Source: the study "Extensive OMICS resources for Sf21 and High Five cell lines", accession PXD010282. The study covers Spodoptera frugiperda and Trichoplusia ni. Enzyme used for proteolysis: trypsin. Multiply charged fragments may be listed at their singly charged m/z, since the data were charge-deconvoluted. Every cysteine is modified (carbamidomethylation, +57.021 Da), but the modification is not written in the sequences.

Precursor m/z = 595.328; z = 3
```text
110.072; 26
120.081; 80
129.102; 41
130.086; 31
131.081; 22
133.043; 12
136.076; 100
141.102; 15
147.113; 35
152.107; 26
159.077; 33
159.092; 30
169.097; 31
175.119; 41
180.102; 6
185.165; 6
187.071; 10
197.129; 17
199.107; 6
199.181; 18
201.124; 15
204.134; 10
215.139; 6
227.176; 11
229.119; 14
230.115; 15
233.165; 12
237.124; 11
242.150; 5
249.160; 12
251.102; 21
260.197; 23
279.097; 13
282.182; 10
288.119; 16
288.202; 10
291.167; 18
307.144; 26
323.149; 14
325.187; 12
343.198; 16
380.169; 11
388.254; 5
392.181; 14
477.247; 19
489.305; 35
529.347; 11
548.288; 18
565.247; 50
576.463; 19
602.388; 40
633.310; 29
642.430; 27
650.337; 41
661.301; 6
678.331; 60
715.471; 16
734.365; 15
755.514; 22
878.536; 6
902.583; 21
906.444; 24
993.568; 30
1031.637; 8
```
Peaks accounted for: 147.113 -> y1, 260.197 -> y2, 388.254 -> y3, 489.305 -> y4, 602.388 -> y5, 715.471 -> y6, 878.536 -> y7, 993.568 -> y8, 323.149 -> b3, 380.169 -> b4, 565.247 -> b6, 678.331 -> b7, 906.444 -> b9, 129.102 -> y1-H2O, 130.086 -> y1-NH3, 661.301 -> b7-NH3, 650.337 -> a7, 325.187 -> int. LTQ-H2O, 343.198 -> int. LTQ, 392.181 -> int. IDY, 110.072 -> immonium H, 136.076 -> immonium Y
Top hit: ANHGANIIDYLLTQLK 99%
PTMs: none
Calculated monoisotopic mass: 1782.9628 Da
Bond coverage: 12 of 15
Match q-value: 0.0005
Protein match: 26S proteasome non-ATPase regulatory subunit 1 (LOC118267453, A0A2H1W0Q6)
Residues: 454-469
Observed mass: 1782.962 Da
Cleavage: one end was not made by the enzyme
Residues whose order the peaks leave open: A1-H3, A5-N6